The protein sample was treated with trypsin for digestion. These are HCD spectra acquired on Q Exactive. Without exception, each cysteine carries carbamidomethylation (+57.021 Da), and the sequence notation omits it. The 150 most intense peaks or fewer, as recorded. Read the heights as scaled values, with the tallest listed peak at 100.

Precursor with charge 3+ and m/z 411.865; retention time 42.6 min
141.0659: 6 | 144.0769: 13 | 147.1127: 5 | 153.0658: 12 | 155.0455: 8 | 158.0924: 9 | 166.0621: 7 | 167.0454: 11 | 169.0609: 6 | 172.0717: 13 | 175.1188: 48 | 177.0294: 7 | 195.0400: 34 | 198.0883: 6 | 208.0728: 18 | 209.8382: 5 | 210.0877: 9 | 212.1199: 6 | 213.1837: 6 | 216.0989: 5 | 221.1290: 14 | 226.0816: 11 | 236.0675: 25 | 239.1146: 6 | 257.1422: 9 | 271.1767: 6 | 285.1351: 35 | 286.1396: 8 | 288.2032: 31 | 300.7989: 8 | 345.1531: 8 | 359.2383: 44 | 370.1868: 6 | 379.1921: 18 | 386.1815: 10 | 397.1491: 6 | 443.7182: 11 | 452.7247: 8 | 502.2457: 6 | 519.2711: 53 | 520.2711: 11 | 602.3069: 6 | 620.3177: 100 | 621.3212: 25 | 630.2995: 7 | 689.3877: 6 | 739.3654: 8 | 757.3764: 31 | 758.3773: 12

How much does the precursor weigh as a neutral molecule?
M = (m/z − 1.00728) × 3 = 1232.573 Da.

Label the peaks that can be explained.
a2: 144.0769
b2-NH3: 155.0455
y1-NH3: 158.0924
b2: 172.0717
y1: 175.1188
int(GGT-H2O): 198.0883
int(GGT): 216.0989
int(HT): 239.1146
y2-NH3: 271.1767
int(FH): 285.1351
int(FH) 13C: 286.1396
y2: 288.2032
y3: 359.2383
y6-H2O^2: 370.1868
y6^2: 379.1921
int(TFH): 386.1815
y7-H2O^2: 443.7182
y7^2: 452.7247
y4-NH3: 502.2457
y4: 519.2711
y4 13C: 520.2711
y5-H2O: 602.3069
y5: 620.3177
y5 13C: 621.3212
y6-H2O: 739.3654
y6: 757.3764
y6 13C: 758.3773

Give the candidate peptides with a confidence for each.
NGGTFHTCALR
Reliability: 99%
Other possibilities: none in contention

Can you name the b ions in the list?
b2.

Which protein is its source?
NADPH-dependent 3-keto-steroid reductase Hsd3b5 (Hsd3b5, P27364), residues 176 to 186.